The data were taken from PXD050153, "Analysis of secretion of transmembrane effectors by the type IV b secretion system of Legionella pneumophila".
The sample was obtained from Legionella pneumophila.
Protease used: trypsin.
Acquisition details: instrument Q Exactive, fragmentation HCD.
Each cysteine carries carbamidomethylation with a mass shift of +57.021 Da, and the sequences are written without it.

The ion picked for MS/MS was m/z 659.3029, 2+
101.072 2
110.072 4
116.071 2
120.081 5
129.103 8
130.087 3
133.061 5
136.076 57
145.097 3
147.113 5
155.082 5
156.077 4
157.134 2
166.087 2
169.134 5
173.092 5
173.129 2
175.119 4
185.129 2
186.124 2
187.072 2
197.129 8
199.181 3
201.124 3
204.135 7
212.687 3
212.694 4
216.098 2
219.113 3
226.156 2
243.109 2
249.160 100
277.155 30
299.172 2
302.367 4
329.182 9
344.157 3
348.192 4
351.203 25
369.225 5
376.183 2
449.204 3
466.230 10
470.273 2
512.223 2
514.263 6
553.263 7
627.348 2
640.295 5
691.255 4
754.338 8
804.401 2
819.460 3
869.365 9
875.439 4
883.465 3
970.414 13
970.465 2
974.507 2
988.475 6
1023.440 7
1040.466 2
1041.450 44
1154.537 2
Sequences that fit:
#1 YIATDNSSN[Deamidated]FGK (possible, 50%)
#2 YLATDNSSN[Deamidated]FGK (possible, 50%)
These differ only by I and L, which have the same mass.
Labelled peaks (best match): 249.160: a2; 136.076: immonium Y; 1041.450: y10; 277.155: b2; 351.203: y3; 970.414: y9; 466.230: y4; 869.365: y8; 754.338: y7; 129.103: y1-H2O; 553.263: y5; 204.135: y2; 1023.440: y10-H2O; 640.295: y6; 147.113: y1; 155.082: int AT-H2O; 173.092: int AT; 120.081: immonium F; 348.192: b3; 145.097: int AT-CO; 130.087: y1-NH3; 449.204: y4-NH3; 185.129: int IA; 512.223: y10-H2O(2+); 1154.537: y11; 186.124: y2-H2O; 157.134: int IA-CO